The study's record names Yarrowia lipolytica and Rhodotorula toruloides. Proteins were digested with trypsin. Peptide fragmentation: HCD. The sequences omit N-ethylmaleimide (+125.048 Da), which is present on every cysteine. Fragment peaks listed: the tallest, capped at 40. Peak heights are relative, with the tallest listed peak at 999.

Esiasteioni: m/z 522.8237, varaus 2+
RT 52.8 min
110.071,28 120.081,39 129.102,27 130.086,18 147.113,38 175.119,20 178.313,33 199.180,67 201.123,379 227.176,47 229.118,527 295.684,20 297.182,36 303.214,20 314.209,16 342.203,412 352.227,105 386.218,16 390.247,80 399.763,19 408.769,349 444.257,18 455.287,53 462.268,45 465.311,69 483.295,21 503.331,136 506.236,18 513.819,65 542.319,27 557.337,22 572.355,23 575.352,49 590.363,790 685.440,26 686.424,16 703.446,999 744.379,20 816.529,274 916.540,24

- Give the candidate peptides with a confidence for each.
  DLILSISRK
Est. probability: 99%

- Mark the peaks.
  703.446 is y6 | 590.363 is y5 | 229.118 is b2 | 342.203 is b3 | 201.123 is a2 | 408.769 is y7 2+ | 816.529 is y7 | 503.331 is y4 | 352.227 is y6 2+ | 390.247 is y3 | 465.311 is y8 2+ | 199.180 is internal LI-CO | 513.819 is precursor-H2O 2+ | 455.287 is b4 | 227.176 is internal LI | 147.113 is y1 | 129.102 is y1-H2O | 542.319 is b5 | 685.440 is y6-H2O | 572.355 is y5-H2O | 295.684 is y5 2+ | 303.214 is y2 | 399.763 is y7-H2O 2+ | 130.086 is y1-NH3 | 444.257 is internal SISR | 686.424 is y6-NH3 | 314.209 is a3

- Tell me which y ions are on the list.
  y1, y2, y3, y4, y5, y6, y7 and y8.

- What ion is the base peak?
  You are looking at y6 at m/z 703.446, which corresponds to the last 6 residues (LSISRK), charge 1+.